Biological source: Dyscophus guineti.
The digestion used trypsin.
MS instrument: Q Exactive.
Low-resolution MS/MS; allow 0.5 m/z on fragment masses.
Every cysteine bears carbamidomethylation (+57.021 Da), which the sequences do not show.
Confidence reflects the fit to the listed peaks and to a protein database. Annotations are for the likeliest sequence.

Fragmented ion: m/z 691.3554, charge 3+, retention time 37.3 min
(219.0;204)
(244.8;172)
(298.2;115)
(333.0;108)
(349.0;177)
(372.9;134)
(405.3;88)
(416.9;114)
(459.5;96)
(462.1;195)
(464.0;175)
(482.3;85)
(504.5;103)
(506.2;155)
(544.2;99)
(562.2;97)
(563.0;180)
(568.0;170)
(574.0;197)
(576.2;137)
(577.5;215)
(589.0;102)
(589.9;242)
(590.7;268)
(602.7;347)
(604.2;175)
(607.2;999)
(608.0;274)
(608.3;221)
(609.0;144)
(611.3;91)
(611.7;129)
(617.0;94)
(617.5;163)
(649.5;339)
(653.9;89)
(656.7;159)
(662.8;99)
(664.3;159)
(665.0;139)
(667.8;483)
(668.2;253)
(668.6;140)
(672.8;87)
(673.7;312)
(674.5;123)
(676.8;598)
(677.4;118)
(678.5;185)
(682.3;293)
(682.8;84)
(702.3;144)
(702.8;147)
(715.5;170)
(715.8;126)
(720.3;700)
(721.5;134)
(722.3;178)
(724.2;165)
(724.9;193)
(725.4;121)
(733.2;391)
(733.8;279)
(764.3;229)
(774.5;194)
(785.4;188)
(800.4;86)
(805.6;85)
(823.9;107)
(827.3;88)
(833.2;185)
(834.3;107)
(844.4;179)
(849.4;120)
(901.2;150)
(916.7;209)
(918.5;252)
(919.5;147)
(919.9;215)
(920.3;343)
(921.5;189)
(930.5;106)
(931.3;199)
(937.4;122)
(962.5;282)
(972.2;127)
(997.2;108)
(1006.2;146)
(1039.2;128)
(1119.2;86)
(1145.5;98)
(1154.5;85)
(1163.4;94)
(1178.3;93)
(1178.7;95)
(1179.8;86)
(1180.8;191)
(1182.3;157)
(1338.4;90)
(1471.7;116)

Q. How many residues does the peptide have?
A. 18 residues in total.

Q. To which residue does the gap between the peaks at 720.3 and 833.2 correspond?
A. The separation is 112.9, consistent with leucine or isoleucine (L/I) at residue mass 113.1.

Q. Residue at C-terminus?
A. The residue is lysine (K).

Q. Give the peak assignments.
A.
m/z 607.2: y5
m/z 662.8: y12²⁺
m/z 667.8: b12-H2O²⁺
m/z 676.8: b12²⁺
m/z 702.3: y6-H2O
m/z 720.3: y6
m/z 733.2: b13²⁺
m/z 833.2: y7
m/z 834.3: y7 iso1
m/z 920.3: y8
m/z 921.5: y8 iso1
m/z 1180.8: y10
m/z 1471.7: y13

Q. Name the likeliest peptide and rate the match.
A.
- FNNKPFGSFLSLIPDTM[+15.9949]K, 98%